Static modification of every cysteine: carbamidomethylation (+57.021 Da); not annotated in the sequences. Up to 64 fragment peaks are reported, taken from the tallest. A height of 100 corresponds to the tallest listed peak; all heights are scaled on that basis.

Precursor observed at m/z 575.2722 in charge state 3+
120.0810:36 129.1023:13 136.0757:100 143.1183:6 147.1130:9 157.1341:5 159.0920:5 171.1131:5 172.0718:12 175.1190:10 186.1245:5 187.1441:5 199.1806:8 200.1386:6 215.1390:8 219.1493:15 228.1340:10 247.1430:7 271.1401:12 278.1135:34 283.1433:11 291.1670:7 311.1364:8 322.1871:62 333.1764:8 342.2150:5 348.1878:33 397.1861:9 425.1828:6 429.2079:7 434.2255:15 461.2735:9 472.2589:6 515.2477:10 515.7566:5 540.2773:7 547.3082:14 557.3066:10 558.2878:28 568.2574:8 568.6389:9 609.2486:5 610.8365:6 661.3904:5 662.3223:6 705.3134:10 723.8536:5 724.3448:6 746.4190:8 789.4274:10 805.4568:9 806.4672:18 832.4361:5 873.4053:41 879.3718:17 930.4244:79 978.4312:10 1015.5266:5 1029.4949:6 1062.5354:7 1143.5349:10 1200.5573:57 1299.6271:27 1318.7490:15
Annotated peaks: 175.1190 -> y1 +R; 322.1871 -> y2 +F; 568.2574 -> y4 +MD; 705.3134 -> y5 +H; 873.4053 -> y7 +PA; 930.4244 -> y8 +G; 1029.4949 -> y9 +V; 515.2477 -> y9²⁺; 1143.5349 -> y10 +N; 1200.5573 -> y11 +G; 1299.6271 -> y12 +V; 723.8536 -> y13²⁺ +F; 278.1135 -> b3 +GGY; 425.1828 -> b4 +F; 397.1861 -> a4; 172.0718 -> internal GN; 219.1493 -> internal FV-CO; 247.1430 -> internal FV; 271.1401 -> internal VGN; 283.1433 -> internal YF-CO; 311.1364 -> internal YF; 120.0810 -> imm. F; 136.0757 -> imm. Y
Candidates, best first:
1. GGYFVGNVGPAHMDFR - confident
Modified residues: none; Calculated monoisotopic mass: 1722.7937 Da; Error: +0.6 ppm; Bond coverage: 11 of 15; Protein match: Alkaline/neutral invertase CINV1 (CINV1, Q9LQF2); Taxon: Arabidopsis thaliana

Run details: Sampled organism(s): Arabidopsis thaliana. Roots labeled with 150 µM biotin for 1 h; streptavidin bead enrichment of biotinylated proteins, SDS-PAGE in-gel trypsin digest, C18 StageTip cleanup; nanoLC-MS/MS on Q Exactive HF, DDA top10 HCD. Recorded for this sample: strain: Col-0; material: root; treatment: biotin 150 µM, 1 h; extract: streptavidin pull-down of biotinylated proteins. Proteolytic enzyme: trypsin. Instrument of acquisition: Q Exactive HF. Fragments with a clear isotope pattern were recalculated as singly charged ions.